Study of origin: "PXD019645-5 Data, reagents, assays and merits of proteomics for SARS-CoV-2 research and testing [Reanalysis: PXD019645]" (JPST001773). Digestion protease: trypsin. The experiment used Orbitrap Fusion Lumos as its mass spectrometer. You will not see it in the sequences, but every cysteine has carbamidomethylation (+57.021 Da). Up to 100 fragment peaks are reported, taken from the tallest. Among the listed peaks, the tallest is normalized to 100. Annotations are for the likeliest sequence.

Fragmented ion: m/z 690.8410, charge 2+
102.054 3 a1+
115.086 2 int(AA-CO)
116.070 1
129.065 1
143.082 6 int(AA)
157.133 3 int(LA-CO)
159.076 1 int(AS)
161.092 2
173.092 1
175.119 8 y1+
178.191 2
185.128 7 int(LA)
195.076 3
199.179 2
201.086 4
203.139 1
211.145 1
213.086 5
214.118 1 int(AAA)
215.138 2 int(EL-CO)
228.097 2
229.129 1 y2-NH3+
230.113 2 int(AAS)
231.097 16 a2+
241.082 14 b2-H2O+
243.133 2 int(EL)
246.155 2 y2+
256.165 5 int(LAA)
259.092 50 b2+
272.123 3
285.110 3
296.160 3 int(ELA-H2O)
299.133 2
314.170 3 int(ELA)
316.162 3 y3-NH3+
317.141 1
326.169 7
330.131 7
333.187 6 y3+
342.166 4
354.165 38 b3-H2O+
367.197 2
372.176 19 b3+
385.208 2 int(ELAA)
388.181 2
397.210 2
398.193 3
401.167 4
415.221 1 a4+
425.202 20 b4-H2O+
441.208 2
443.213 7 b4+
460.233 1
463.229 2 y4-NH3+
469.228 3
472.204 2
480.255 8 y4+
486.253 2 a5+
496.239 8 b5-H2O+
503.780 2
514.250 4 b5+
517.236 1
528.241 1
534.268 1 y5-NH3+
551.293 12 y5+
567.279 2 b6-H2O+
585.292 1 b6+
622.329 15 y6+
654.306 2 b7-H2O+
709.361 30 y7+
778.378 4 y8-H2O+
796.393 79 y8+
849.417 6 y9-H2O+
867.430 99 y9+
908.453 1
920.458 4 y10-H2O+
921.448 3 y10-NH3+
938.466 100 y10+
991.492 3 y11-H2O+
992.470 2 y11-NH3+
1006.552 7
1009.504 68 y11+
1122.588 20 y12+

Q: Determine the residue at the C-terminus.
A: Arginine, i.e. R.

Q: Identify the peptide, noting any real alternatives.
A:
1. EELAAASSAAFSAR, probability 99%

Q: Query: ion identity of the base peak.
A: That peak, m/z 938.466, is y10+: the last 10 residues (AASSAAFSAR), charge 1+.